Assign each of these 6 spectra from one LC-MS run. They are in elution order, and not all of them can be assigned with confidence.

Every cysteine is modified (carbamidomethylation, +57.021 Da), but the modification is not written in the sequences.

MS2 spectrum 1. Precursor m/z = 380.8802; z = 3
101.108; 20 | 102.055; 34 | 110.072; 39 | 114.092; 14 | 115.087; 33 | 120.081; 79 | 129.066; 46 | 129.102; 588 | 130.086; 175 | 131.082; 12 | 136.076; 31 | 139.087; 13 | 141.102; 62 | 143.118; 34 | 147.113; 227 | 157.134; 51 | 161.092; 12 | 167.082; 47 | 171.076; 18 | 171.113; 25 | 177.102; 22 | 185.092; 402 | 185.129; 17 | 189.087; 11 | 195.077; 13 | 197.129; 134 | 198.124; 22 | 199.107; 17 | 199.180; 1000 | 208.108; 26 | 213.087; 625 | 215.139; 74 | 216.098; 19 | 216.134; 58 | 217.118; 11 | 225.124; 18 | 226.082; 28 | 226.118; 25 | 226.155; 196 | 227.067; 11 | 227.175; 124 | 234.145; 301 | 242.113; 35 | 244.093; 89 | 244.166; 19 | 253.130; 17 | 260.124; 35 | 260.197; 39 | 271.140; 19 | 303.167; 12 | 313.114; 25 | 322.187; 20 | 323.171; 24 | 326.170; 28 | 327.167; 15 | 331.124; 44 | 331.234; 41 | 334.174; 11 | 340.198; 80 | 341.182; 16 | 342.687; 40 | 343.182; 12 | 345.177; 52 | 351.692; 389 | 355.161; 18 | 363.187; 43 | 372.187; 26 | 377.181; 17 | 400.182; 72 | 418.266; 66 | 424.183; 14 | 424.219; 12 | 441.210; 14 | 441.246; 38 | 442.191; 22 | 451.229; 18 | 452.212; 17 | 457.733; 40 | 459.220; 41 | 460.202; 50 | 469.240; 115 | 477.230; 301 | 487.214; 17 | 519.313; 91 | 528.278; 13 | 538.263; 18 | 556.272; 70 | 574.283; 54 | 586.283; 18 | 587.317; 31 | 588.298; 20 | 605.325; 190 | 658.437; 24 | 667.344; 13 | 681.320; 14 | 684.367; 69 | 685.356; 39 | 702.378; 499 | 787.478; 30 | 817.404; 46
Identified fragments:
199.180 → a2
213.087 → internal-PD
129.102 → y1-18
702.378 → y6
185.092 → internal-PD-28
351.692 → y6(2+)
477.230 → y4
234.145 → y2
147.113 → y1
226.155 → internal-PK
605.325 → y5
130.086 → y1-17
227.175 → b2
469.240 → internal-PKNE
244.093 → internal-NE
340.198 → internal-PKN
556.272 → internal-PKNES
684.367 → y6-18
216.134 → y2-18
345.177 → y3-18
460.202 → y4-17
817.404 → y7
331.124 → internal-NES
363.187 → y3
459.220 → y4-18
457.733 → y8(2+)
342.687 → y6-18(2+)
685.356 → y6-17
102.055 → E immonium
587.317 → y5-18
326.170 → internal-IPD
226.082 → internal-NE-18
372.187 → internal-KNE
313.114 → internal-NES-18
588.298 → y5-17
101.108 → K immonium
216.098 → internal-NE-28
341.182 → internal-DPK
681.320 → internal-PDPKNE
343.182 → y6-17(2+)
303.167 → y5(2+)
217.118 → y2-17
Likeliest peptide: LIPDPKNESK
Posterior probability: 99%

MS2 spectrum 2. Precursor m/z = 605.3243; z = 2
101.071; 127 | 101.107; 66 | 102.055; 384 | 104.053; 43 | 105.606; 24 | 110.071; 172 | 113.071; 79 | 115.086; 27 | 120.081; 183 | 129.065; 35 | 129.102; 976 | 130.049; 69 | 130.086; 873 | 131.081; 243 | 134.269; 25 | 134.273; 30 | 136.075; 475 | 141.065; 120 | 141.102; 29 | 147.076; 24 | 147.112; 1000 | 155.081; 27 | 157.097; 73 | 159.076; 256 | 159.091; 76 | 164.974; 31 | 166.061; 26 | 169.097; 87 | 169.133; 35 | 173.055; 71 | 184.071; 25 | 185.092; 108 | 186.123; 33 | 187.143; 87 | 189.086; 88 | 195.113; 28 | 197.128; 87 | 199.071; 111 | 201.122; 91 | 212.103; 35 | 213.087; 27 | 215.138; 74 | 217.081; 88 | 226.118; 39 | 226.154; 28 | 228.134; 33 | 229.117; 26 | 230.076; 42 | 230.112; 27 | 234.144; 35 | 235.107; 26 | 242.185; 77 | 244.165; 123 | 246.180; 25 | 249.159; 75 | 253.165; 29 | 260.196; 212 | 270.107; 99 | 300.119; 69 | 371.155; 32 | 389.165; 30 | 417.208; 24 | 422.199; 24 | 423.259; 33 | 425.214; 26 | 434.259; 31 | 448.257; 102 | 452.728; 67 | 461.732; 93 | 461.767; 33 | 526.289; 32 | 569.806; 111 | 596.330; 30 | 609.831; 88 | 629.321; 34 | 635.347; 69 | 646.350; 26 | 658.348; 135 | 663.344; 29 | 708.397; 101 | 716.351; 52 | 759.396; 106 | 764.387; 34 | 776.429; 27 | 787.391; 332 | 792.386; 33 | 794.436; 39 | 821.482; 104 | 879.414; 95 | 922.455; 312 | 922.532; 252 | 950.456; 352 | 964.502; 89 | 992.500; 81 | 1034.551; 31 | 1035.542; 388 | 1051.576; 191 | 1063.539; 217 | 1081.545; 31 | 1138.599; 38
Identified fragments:
147.112 → y1
129.102 → y1-18
130.086 → y1-17
136.075 → Y immonium
1035.542 → a9
102.055 → E immonium
950.456 → b8
787.391 → b7
922.455 → a8
159.076 → b2
922.532 → y7
131.081 → a2
1063.539 → b9
260.196 → y2
1051.576 → y8
658.348 → b6
141.065 → b2-18
199.071 → internal-SE-18
569.806 → y9(2+)
759.396 → a7
821.482 → y6
708.397 → y5
270.107 → b3-18
189.086 → internal-SE-28
217.081 → internal-SE
197.128 → internal-TL-18
187.143 → internal-TL-28
242.185 → y2-18
215.138 → internal-TL
101.107 → K immonium
1138.599 → y9
461.767 → y7(2+)
423.259 → y3
371.155 → b4-18
526.289 → y8(2+)
1034.551 → y8-17
389.165 → b4
Likeliest peptide: ASETLREYLK
Posterior probability: 90%

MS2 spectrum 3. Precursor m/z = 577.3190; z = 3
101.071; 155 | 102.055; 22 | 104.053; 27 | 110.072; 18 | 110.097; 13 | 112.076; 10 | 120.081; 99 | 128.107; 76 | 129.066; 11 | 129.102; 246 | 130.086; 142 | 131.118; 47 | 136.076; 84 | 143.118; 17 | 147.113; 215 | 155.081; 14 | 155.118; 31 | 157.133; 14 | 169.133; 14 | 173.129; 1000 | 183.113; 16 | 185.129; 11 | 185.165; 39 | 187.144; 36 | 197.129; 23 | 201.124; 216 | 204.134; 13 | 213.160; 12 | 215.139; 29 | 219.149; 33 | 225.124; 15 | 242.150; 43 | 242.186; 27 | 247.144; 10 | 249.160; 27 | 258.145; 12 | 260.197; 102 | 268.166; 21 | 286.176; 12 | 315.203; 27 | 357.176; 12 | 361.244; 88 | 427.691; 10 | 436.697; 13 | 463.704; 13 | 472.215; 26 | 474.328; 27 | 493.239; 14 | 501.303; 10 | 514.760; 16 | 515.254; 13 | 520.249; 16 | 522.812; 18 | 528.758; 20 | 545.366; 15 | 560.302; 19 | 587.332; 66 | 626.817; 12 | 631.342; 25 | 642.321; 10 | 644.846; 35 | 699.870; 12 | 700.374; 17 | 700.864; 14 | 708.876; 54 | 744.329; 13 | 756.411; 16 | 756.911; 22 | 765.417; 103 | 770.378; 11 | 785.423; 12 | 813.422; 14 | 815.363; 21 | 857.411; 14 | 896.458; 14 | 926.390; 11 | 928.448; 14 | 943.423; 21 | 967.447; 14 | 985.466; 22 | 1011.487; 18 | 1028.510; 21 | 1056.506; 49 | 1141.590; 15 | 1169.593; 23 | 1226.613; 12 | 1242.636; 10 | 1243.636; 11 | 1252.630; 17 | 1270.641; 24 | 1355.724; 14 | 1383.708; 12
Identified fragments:
173.129 → a2
129.102 → y1-18
201.124 → b2
147.113 → y1
101.071 → Q immonium
130.086 → y1-17
765.417 → y13(2+)
260.197 → y2
361.244 → y3
587.332 → y10(2+)
708.876 → y12(2+)
242.150 → internal-LQ
185.165 → internal-VL-28
187.144 → internal-LT-28
644.846 → y11(2+)
215.139 → internal-LT
474.328 → y4
242.186 → y2-18
197.129 → internal-LT-18
102.055 → E immonium
756.911 → y13-17(2+)
268.166 → internal-ALT-18
522.812 → y9(2+)
700.374 → y12-18(2+) M+1
756.411 → y13-18(2+)
183.113 → b2-18
545.366 → y5
157.133 → internal-AL-28
213.160 → internal-VL
699.870 → y12-18(2+)
357.176 → internal-LQD
286.176 → internal-ALT
185.129 → internal-AL
Likeliest peptide: TVLQDERQSQALTLK
Posterior probability: 99%

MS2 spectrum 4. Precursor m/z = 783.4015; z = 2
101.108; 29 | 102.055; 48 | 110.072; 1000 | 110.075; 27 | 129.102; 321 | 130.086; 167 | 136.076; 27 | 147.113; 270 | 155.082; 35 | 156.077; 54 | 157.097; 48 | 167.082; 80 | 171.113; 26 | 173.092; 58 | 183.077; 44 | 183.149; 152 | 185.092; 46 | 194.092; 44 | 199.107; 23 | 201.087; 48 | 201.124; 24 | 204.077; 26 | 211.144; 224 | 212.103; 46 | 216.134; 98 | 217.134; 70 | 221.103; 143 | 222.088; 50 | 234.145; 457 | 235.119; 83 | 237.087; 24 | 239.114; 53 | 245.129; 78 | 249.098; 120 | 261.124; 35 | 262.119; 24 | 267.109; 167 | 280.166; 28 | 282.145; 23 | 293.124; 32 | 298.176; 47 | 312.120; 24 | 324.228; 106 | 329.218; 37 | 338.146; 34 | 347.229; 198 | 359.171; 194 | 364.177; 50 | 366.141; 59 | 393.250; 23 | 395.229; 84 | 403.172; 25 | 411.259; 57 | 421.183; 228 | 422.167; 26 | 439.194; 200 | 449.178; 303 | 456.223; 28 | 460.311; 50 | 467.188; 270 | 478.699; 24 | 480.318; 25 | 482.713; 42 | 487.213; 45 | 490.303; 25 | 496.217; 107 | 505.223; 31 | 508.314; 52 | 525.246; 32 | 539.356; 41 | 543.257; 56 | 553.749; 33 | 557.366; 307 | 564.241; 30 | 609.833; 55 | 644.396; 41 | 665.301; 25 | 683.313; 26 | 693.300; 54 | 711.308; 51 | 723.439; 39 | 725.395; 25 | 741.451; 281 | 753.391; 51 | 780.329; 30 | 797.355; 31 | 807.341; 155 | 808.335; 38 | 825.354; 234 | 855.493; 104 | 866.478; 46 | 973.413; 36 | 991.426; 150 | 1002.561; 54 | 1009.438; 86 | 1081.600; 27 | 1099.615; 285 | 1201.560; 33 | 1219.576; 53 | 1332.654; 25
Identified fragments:
110.072 → H immonium
234.145 → y2
129.102 → y1-18
557.366 → y5
449.178 → b4-18
1099.615 → y10
741.451 → y7
467.188 → b4
147.113 → y1
825.354 → b7
211.144 → internal-PL
439.194 → a4
347.229 → y3
359.171 → internal-PFN
130.086 → y1-17
267.109 → internal-EH
807.341 → b7-18
183.149 → internal-PL-28
991.426 → b9-18
249.098 → internal-EH-18
496.217 → b9-18(2+)
324.228 → internal-PLL
855.493 → y8
216.134 → y2-18
1009.438 → b9
395.229 → internal-PSPL
235.119 → internal-HP
167.082 → internal-PS-18
245.129 → internal-PF
217.134 → internal-PF-28
173.092 → a2
411.259 → internal-SPLL
543.257 → internal-PFNPS
609.833 → y11-18(2+)
693.300 → b6-18
1002.561 → y9
1219.576 → b11
239.114 → internal-EH-28
508.314 → internal-PSPLL
711.308 → b6
460.311 → y4
102.055 → a1
157.097 → internal-PS-28
201.087 → b2
298.176 → internal-SPL
185.092 → internal-PS
212.103 → internal-NP
183.077 → b2-18
644.396 → y6
539.356 → y5-18
723.439 → y7-18
329.218 → y3-18
338.146 → internal-AEH
553.749 → b10(2+)
1201.560 → b11-18
797.355 → a7
505.223 → b9(2+)
564.241 → b5
101.108 → K immonium
280.166 → internal-SPL-18
456.223 → internal-PFNP
1081.600 → y10-18
683.313 → a6
1332.654 → b12
262.119 → internal-FN
201.124 → internal-LS
312.120 → b3-18
282.145 → internal-PSP
Likeliest peptide: EAEHPFNPSPLLSK
Posterior probability: 99%

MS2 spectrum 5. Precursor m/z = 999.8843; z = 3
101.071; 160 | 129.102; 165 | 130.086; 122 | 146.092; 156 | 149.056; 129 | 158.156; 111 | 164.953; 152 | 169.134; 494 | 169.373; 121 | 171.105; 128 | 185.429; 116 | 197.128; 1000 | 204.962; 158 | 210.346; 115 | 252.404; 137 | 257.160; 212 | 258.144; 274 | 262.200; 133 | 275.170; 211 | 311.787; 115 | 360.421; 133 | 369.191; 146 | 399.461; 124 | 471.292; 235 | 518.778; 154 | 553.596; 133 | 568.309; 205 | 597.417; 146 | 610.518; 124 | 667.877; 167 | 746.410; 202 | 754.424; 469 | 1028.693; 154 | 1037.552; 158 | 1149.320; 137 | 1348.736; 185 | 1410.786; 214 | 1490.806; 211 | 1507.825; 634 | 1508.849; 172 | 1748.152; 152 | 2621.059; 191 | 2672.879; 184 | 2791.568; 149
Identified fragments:
197.128 → b2
1507.825 → y13
169.134 → a2
754.424 → y13(2+)
258.144 → y2-17
471.292 → y4
1410.786 → y12
257.160 → y2-18
1490.806 → b14
275.170 → y2
568.309 → b11(2+)
129.102 → y1-18
101.071 → Q immonium
130.086 → y1-17
Likeliest peptide: VPVTQATRGPQVQQPPPSNRFLQPVQK
Posterior probability: 60%
Alternatives: other (confidence 40%)

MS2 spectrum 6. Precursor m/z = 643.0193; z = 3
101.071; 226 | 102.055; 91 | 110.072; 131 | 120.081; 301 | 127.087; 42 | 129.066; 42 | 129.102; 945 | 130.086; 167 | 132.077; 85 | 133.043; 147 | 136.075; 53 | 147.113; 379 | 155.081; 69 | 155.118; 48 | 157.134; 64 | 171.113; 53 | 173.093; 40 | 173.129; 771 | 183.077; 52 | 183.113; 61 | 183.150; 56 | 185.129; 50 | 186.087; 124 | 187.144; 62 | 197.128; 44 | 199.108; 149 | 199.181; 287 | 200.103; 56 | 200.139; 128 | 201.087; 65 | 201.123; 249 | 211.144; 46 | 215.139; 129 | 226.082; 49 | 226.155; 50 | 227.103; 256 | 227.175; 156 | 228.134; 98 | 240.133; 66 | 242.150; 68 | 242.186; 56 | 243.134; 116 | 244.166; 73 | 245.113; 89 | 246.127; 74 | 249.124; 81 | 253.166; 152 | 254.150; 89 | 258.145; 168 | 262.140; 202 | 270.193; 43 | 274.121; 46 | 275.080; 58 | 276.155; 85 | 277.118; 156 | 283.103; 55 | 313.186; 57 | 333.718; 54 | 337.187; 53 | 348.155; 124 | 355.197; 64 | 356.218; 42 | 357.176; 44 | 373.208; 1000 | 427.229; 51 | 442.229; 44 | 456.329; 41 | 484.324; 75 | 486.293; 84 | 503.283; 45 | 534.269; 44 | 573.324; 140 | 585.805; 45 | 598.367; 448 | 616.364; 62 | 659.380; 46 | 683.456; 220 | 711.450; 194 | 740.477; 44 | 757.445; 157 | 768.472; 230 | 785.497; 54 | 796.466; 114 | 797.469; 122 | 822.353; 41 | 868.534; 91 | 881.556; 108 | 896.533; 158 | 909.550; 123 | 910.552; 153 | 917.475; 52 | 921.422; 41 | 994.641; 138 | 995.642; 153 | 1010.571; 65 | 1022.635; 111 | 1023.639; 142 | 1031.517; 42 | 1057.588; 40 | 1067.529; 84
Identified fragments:
373.208 → y3
129.102 → y1-18
598.367 → b5
147.113 → y1
768.472 → b7
101.071 → Q immonium
683.456 → a6
711.450 → b6
258.145 → y2-18
130.086 → y1-17
896.533 → b8
757.445 → y7
253.166 → b2-17
133.043 → C(cam) immonium
573.324 → y5
102.055 → E immonium
868.534 → a8
276.155 → y2
486.293 → y4
484.324 → b4
1010.571 → b9
355.197 → y3-18
917.475 → y8
585.805 → b10(2+)
740.477 → a7
270.193 → b2
127.087 → b2-17(2+)
1031.517 → y9
456.329 → a4
Likeliest peptide: LRTLNLGQNCIASLPEK
Posterior probability: 99%

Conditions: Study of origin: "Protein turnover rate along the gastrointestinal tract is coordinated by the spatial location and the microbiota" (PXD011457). Material from Mus musculus was analysed. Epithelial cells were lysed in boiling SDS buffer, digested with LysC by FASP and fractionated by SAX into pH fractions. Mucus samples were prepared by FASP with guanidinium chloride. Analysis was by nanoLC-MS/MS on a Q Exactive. The sample: fraction: SAX fraction pH 11. The technique used to fragment the peptides was HCD.